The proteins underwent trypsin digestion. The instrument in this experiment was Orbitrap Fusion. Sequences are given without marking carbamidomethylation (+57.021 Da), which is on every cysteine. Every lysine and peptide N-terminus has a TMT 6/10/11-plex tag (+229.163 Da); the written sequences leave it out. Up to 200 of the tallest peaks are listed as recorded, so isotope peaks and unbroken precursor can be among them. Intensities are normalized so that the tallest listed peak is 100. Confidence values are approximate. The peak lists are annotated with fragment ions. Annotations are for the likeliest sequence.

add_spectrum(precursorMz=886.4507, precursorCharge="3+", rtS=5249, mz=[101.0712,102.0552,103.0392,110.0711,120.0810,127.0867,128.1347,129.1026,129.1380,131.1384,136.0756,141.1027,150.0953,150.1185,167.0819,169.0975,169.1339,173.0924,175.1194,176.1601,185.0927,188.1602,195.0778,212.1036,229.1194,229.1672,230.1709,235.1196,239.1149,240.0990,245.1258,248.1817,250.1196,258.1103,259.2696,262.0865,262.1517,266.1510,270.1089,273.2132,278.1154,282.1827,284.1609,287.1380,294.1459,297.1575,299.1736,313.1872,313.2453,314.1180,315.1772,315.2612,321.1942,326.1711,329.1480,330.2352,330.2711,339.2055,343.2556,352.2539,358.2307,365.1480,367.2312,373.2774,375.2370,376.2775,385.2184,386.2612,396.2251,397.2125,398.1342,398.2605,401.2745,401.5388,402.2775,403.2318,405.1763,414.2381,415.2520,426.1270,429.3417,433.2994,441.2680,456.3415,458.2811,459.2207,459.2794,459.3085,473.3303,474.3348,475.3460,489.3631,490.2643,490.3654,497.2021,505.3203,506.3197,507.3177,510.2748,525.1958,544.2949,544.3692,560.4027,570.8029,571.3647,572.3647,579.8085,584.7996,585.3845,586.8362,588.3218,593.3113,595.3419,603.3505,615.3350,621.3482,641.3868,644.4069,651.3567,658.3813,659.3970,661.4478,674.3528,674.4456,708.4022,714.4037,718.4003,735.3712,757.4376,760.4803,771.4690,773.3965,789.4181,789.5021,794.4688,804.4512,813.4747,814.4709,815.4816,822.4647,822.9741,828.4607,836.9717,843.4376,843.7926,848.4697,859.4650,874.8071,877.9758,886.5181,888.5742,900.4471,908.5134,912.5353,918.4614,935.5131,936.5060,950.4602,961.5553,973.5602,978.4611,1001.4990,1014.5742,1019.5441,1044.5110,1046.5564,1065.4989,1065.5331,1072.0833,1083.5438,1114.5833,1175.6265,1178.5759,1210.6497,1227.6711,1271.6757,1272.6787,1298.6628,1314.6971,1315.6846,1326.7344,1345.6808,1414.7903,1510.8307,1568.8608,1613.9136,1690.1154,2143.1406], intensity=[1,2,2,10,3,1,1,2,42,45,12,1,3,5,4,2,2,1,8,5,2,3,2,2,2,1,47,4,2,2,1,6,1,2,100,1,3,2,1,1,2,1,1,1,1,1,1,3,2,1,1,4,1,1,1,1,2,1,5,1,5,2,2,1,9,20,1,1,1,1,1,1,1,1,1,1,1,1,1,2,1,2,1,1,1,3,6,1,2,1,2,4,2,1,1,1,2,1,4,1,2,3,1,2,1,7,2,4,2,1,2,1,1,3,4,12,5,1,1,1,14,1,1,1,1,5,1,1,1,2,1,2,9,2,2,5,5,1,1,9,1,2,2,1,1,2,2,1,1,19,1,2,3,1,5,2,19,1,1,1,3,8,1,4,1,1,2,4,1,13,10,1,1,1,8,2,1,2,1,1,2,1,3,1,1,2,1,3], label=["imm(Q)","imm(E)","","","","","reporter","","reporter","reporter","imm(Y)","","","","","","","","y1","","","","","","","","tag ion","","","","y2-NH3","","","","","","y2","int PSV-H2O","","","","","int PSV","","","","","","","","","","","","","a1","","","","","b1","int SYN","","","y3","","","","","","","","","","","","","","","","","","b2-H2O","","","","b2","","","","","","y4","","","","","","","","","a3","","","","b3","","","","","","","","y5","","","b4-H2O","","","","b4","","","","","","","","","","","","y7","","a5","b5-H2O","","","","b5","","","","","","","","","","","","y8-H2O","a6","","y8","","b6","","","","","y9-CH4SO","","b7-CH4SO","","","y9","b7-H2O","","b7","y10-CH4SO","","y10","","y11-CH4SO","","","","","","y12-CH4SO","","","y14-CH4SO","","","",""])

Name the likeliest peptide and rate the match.
QTISYNM[+15.9949]PSVLLM[+15.9949]EGELDISR
Reliability: very strong
Lower-ranked matches: none